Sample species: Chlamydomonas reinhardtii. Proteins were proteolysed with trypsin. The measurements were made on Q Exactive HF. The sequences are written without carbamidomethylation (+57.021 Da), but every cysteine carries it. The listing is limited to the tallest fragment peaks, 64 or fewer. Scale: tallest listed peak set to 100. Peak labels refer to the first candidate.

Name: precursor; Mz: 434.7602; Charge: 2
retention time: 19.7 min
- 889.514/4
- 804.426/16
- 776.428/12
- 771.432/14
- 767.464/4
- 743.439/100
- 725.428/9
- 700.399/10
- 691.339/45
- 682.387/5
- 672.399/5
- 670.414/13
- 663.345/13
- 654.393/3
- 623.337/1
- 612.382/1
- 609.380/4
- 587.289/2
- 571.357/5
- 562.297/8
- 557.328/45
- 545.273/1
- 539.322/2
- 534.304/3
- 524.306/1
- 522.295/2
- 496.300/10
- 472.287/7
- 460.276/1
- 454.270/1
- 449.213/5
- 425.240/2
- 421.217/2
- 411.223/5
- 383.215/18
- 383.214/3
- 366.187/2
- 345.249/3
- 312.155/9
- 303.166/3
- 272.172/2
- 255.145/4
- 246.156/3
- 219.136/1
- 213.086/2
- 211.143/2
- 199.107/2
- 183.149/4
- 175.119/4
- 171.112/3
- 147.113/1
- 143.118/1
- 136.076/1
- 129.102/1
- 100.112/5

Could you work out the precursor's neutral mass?
That works out to 867.506 Da: (m/z − 1.00728) × 2.

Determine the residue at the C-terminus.
That is lysine (K).

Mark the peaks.
129.102,y1-H2O
147.113,y1
171.112,a2
199.107,b2
345.249,y3
460.276,y4
539.322,y5-H2O
557.328,y5
623.337,b6
670.414,y6
767.464,y7

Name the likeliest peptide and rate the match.
- TPLPDVVK [high]

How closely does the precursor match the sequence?
We calculate m/z 434.7606, so the error is -0.8 ppm.

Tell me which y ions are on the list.
y1, y3, y4, y5, y6 and y7.